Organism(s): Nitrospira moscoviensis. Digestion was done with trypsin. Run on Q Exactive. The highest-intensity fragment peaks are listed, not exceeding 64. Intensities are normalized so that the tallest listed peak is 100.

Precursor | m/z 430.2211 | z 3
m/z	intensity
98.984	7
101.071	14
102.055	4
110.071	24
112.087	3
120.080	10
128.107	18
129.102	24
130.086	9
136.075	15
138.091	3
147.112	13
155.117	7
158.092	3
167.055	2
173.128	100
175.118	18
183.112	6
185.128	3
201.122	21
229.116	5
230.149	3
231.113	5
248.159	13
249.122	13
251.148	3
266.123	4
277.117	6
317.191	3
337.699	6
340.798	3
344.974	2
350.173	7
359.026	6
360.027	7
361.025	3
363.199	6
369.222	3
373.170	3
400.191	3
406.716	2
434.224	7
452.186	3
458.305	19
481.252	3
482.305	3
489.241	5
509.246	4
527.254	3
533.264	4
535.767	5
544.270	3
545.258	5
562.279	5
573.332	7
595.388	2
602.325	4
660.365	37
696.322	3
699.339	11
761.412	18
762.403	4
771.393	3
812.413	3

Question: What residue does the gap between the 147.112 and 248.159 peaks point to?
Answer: A residue mass of 101.048, that of threonine (T), matches the observed gap of 101.047.

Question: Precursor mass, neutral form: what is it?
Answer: It is 1287.641 Da, since (m/z − 1.00728) × 3 gives that value.

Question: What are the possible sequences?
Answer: TVEFLHQGETK
Estimated probability: 99%

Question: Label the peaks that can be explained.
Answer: y1 (147.112), y2 (248.159), y4 (434.224), y5 (562.279), y6 (699.339), y6++ (350.173), y7++ (406.716), b2 (201.122), y1-H2O (129.102), y1-NH3 (130.086), y2-H2O (230.149), y5-H2O (544.270), y5-NH3 (545.258), y9-H2O++ (535.767), b2-H2O (183.112), a2 (173.128), int VE (229.116), int EF-CO (249.122), int LH (251.148), int HQ (266.123), int EF (277.117), int HQGE (452.186), imm(Q) (101.071), imm(E) (102.055), imm(H) (110.071), imm(F) (120.080)
Likely co-fragmented peptide: VTSDGLLR [z=2] - y1 (175.118), y4 (458.305), y5 (573.332), y6 (660.365), y7 (761.412)